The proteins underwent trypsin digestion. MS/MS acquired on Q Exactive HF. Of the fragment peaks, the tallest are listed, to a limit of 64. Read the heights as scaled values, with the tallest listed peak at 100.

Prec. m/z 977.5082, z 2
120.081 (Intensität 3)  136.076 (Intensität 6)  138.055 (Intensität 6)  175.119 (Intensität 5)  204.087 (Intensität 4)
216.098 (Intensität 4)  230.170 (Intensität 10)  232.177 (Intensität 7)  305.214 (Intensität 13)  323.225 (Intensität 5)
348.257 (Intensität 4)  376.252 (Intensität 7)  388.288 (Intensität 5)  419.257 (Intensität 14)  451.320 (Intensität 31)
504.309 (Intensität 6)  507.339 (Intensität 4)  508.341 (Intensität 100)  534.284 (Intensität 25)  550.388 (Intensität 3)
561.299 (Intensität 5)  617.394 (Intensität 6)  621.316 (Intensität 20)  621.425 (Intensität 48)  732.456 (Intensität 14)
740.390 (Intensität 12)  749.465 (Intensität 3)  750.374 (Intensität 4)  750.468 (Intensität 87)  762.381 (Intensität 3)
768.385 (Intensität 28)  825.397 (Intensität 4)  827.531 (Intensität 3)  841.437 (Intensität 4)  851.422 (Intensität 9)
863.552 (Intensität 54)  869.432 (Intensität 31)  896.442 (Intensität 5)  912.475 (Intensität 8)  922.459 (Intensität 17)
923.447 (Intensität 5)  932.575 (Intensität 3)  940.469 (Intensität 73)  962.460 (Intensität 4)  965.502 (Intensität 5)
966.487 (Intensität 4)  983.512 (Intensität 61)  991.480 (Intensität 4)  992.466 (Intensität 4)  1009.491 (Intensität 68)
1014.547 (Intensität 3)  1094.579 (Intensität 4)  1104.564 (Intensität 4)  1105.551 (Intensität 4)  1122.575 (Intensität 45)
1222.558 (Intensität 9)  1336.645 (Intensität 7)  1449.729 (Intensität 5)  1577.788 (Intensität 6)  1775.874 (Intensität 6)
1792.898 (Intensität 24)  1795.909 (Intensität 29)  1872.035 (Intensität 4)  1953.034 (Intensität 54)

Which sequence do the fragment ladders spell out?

Since the precursor at m/z 977.5082 has charge 2+, its neutral mass is 1953.002 Da.

The y series goes from the C-terminus, and its starting value is water plus a proton (19.018):
y1 451.320: +432.302 = K(+304.21)
y2 508.341: +57.021 = G
y3 621.425: +113.084 = L/I
y4 750.468: +129.043 = E
y5 863.552: +113.084 = L/I
y6 1014.547: +150.995 = C(+47.98)
Subtract the last y ion from the whole peptide (MH+): 939.46 = a gap (residues unknown)

b series from the N-terminal end, starting value H+ (1.007):
b1 419.257: +418.250 = N with the terminal +304.21
b2 534.284: +115.027 = D
b3 621.316: +87.032 = S
b4 768.385: +147.069 = F
b5 869.432: +101.047 = T
b6 940.469: +71.037 = A

The matching sequence is [TMTpro]-NDSFTAC[Trioxidation]IELGK[TMTpro], which has a calculated mass of 1953.001 Da. The mass differences alone cannot distinguish L from I.

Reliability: strong
Identified fragments: 451.320 is y1; 508.341 is y2; 621.425 is y3; 750.468 is y4; 863.552 is y5; 1014.547 is y6; 419.257 is b1; 534.284 is b2; 621.316 is b3; 768.385 is b4; 869.432 is b5; 940.469 is b6; 732.456 is y4-H2O; 750.374 is b4-H2O; 851.422 is b5-H2O; 922.459 is b6-H2O; 923.447 is b6-NH3; 740.390 is a4; 841.437 is a5; 912.475 is a6; 120.081 is imm(F); 305.214 is cleaved tag